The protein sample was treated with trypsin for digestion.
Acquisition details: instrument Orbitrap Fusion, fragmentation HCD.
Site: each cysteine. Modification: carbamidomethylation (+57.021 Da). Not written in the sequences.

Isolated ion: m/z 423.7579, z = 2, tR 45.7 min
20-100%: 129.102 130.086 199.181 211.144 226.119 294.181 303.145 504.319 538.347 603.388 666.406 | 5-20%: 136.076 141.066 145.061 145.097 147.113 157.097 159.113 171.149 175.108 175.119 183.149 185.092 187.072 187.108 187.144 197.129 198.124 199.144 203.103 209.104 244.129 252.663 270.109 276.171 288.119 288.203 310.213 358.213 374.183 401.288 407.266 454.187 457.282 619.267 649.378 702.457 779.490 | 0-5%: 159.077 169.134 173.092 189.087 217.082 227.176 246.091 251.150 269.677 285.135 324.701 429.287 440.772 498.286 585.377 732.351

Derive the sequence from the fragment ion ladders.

The 2+ precursor at m/z 423.7579 corresponds to a neutral mass of 845.501 Da.

The y-ion series, read from the C-terminus, with a start of 19.018 (water plus a proton):
y1 147.113: +128.095 = K
y2 294.181: +147.068 = F
y3 407.266: +113.085 = L/I
y4 504.319: +97.053 = P
y5 603.388: +99.069 = V
y6 702.457: +99.069 = V
Gap between the last y ion and the whole peptide (MH+): 144.05 = possibly G + S

Stepping through the b ions from the N-terminus, beginning from a proton (1.007):
b2 145.061: +144.054 = possibly G + S
b3 244.129: +99.068 = V

Sequence with mass gaps: <gap 144.054>VVPLFK. I and L are not distinguished.

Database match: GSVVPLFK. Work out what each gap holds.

GS weighs 144.053, for the gap of 144.054.
The peptide's calculated mass is 845.501 Da.

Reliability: 99%
Identified fragments:
y4: 504.32
y2: 294.18
b3-H2O: 226.12
y1-NH3: 130.09
y5: 603.39
internal PL: 211.14
y1-H2O: 129.10
internal VV-CO: 171.15
internal PLF: 358.21
y1: 147.11
internal PL-CO: 183.15
b3: 244.13
b2: 145.06
y3: 407.27
internal SV-CO: 159.11
y2-H2O: 276.17
y6: 702.46
y4²⁺: 252.66
internal VP: 197.13
internal VV: 199.14
internal VPLF: 457.28
internal SV: 187.11
internal VPL: 310.21
internal VP-CO: 169.13